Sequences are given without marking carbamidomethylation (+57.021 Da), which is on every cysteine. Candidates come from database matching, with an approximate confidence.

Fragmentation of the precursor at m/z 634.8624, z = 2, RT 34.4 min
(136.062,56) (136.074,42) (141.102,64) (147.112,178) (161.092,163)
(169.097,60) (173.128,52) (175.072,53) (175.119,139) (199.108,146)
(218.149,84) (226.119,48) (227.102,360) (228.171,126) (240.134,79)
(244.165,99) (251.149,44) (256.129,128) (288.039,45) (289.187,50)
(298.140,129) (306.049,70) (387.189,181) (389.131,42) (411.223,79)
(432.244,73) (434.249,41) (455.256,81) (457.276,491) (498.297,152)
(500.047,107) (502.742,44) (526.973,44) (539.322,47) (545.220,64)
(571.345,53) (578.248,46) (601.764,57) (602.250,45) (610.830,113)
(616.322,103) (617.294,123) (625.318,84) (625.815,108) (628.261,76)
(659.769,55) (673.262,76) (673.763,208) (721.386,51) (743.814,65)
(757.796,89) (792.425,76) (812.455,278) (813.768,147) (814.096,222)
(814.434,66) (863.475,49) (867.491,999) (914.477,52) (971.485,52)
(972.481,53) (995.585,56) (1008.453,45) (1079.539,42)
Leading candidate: SSVKPVVDPAAAK
Match probability: 0.99
Mods: none
Share of listed intensity explained: 39%
Bonds covered: 8 of 12
Precursor neutral mass: 1267.710 Da
Residues the ladder does not order: P5-D8
Fragment assignments:
(136.062,56)[none] (136.074,42)[none] (141.102,64)[none] (147.112,178)[y1] (161.092,163)[none]
(169.097,60)[none] (173.128,52)[none] (175.072,53)[b2] (175.119,139)[none] (199.108,146)[none]
(218.149,84)[y2] (226.119,48)[none] (227.102,360)[none] (228.171,126)[none] (240.134,79)[internal PAA]
(244.165,99)[none] (251.149,44)[none] (256.129,128)[b3-H2O] (288.039,45)[none] (289.187,50)[y3]
(298.140,129)[none] (306.049,70)[none] (387.189,181)[none] (389.131,42)[none] (411.223,79)[internal PVVD]
(432.244,73)[none] (434.249,41)[y9²⁺] (455.256,81)[b9²⁺] (457.276,491)[y5] (498.297,152)[y10²⁺]
(500.047,107)[none] (502.742,44)[none] (526.973,44)[none] (539.322,47)[y11-NH3²⁺] (545.220,64)[none]
(571.345,53)[none] (578.248,46)[none] (601.764,57)[none] (602.250,45)[none] (610.830,113)[none]
(616.322,103)[none] (617.294,123)[none] (625.318,84)[none] (625.815,108)[none] (628.261,76)[none]
(659.769,55)[none] (673.262,76)[none] (673.763,208)[none] (721.386,51)[none] (743.814,65)[none]
(757.796,89)[none] (792.425,76)[none] (812.455,278)[b8] (813.768,147)[none] (814.096,222)[none]
(814.434,66)[none] (863.475,49)[none] (867.491,999)[y9] (914.477,52)[none] (971.485,52)[none]
(972.481,53)[none] (995.585,56)[y10] (1008.453,45)[none] (1079.539,42)[none]

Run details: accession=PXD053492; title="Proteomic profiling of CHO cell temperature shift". The sample material stems from Cricetulus griseus. Proteolytic enzyme: trypsin. Recorded with HCD fragmentation (instrument: Orbitrap Eclipse).